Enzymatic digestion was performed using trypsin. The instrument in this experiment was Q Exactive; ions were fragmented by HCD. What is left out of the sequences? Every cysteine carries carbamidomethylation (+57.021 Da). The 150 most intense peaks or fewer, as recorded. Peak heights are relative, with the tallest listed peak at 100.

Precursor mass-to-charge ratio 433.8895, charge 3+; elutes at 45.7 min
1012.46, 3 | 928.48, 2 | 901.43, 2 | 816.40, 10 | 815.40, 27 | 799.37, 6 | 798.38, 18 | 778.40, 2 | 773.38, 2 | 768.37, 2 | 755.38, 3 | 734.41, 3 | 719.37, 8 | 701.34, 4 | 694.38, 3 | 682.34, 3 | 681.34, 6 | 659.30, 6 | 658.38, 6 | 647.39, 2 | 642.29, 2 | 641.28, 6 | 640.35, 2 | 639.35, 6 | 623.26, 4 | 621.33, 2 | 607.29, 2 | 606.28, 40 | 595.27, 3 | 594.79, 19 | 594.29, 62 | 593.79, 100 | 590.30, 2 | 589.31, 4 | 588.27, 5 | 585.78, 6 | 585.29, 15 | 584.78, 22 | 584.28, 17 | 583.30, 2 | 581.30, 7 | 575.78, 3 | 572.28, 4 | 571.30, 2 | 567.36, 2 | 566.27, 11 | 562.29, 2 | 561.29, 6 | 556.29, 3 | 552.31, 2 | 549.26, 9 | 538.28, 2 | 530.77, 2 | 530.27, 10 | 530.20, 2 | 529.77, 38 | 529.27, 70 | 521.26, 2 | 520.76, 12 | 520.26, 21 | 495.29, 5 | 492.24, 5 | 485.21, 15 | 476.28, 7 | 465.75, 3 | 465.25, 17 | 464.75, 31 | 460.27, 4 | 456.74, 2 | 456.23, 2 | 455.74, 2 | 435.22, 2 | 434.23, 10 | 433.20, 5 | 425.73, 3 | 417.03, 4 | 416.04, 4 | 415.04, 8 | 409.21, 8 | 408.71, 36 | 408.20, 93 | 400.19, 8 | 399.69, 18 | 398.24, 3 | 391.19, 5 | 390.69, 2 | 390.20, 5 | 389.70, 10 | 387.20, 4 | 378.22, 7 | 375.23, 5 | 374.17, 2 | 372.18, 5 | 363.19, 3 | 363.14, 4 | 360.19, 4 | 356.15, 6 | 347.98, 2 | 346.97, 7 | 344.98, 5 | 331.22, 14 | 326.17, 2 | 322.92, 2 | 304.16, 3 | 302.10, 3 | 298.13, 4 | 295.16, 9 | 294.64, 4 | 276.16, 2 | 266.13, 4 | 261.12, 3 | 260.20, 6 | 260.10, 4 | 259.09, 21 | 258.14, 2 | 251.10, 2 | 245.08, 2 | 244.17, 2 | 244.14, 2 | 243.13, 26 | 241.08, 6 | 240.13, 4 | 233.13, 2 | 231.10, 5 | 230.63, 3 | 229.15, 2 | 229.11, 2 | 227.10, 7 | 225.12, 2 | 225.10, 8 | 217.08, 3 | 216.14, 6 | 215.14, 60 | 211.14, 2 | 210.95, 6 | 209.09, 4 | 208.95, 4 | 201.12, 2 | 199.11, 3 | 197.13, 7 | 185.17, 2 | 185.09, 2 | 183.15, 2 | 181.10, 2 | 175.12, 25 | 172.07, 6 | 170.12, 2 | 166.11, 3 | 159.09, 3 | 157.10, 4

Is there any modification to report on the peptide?
Modifications to report: none.

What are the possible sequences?
IEEIPEEERR
P(correct): 99%
Also possible: none found

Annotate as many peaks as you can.
166.11 -> y_2++; 175.12 -> y_1; 183.15 -> int IP-CO; 199.11 -> int PE-CO; 209.09 -> int PE-H2O; 211.14 -> int IP; 215.14 -> a_2; 216.14 -> a_2 isotope; 227.10 -> int PE; 230.63 -> y_3++; 231.10 -> int EE-CO; 241.08 -> int EE-H2O; 243.13 -> b_2; 244.14 -> b_2 isotope; 259.09 -> int EE; 260.10 -> int EE isotope; 295.16 -> y_4++; 331.22 -> y_2; 356.15 -> int PEE; 372.18 -> b_3; 399.69 -> y_6-NH3++; 400.19 -> y_6-NH3++ isotope; 408.20 -> y_6++; 408.71 -> y_6++ isotope; 409.21 -> y_6++ 2nd isotope; 455.74 -> y_7-H2O++; 456.23 -> y_7-NH3++; 456.74 -> y_7-NH3++ isotope; 460.27 -> y_3; 464.75 -> y_7++; 465.25 -> y_7++ isotope; 465.75 -> y_7++ 2nd isotope; 520.26 -> y_8-H2O++; 520.76 -> y_8-H2O++ isotope; 521.26 -> y_8-H2O++ 2nd isotope; 529.27 -> y_8++; 529.77 -> y_8++ isotope; 530.27 -> y_8++ 2nd isotope; 530.77 -> y_8++ 3rd isotope; 572.28 -> y_4-NH3; 584.78 -> y_9-H2O++; 585.29 -> y_9-H2O++ isotope; 585.78 -> y_9-H2O++ 2nd isotope; 589.31 -> y_4; 593.79 -> y_9++; 594.29 -> y_9++ isotope; 594.79 -> y_9++ 2nd isotope; 798.38 -> y_6-NH3; 799.37 -> y_6-NH3 isotope; 815.40 -> y_6; 816.40 -> y_6 isotope; 928.48 -> y_7

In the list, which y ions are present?
y1, y2, y3, y4, y6, y7, y8 and y9.

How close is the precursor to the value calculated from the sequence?
The m/z calculates to 433.8895, so the error is 0.0 ppm.